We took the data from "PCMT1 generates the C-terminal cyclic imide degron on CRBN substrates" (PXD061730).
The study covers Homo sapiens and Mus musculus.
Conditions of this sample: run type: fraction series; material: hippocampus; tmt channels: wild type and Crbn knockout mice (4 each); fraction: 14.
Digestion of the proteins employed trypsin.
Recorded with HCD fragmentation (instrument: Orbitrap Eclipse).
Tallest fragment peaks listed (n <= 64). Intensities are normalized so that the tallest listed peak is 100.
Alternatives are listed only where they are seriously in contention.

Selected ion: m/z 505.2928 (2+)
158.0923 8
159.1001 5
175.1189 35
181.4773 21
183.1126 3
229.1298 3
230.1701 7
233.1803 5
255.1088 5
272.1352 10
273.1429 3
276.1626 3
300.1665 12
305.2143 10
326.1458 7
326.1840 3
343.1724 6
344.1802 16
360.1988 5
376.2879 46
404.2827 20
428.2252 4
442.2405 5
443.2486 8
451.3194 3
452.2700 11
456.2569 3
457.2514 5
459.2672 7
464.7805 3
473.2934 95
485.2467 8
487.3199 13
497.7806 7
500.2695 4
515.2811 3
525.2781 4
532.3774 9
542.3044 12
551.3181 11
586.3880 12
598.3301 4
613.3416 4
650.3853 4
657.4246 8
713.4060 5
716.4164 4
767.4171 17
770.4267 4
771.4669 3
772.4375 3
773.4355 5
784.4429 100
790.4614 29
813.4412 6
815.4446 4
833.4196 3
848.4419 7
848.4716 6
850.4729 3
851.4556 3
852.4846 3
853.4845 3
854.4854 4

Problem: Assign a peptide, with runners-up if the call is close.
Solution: [TMTpro]-VM[Oxidation]VAGGR
How sure: 95%

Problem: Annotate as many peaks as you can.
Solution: 473.2934 parent-CH4SO^2+, 376.2879 a1, 175.1189 y1, 404.2827 b1, 487.3199 b2-CH4SO, 586.3880 b3-CH4SO, 542.3044 y6-CH4SO, 551.3181 b2, 272.1352 y3-NH3, 305.2143 tag ion, 158.0923 y1-NH3, 657.4246 b4-CH4SO, 459.2672 y5, 343.1724 y4-NH3, 442.2405 y5-NH3, 360.1988 y4, 650.3853 b3, 771.4669 b6-CH4SO

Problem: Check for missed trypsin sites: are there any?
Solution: It has none.